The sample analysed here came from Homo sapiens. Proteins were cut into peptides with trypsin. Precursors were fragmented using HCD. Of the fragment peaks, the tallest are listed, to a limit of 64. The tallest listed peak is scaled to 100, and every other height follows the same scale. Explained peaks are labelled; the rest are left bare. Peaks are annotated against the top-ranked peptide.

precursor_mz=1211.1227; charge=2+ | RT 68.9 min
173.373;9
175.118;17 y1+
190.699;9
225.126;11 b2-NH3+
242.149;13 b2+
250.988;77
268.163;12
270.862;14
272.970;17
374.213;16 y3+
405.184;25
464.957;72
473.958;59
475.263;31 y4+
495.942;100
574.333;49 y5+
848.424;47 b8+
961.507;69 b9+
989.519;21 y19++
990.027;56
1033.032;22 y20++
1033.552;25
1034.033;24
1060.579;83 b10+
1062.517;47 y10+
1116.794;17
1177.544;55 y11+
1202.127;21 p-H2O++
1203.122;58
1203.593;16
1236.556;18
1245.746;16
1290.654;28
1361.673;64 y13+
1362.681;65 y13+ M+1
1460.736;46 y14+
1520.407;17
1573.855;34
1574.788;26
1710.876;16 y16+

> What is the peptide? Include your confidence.
#1 IQDSPVAHLVAIDSNTGEVTAQR, confident, 99%

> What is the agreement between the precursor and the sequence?
The calculated m/z equals 1211.1221; accordingly, the error equals +0.5 ppm.

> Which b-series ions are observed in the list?
b2, b8, b9 and b10.

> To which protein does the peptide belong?
Protocadherin-12 (PCDH12, Q9NPG4), residues 499 to 521.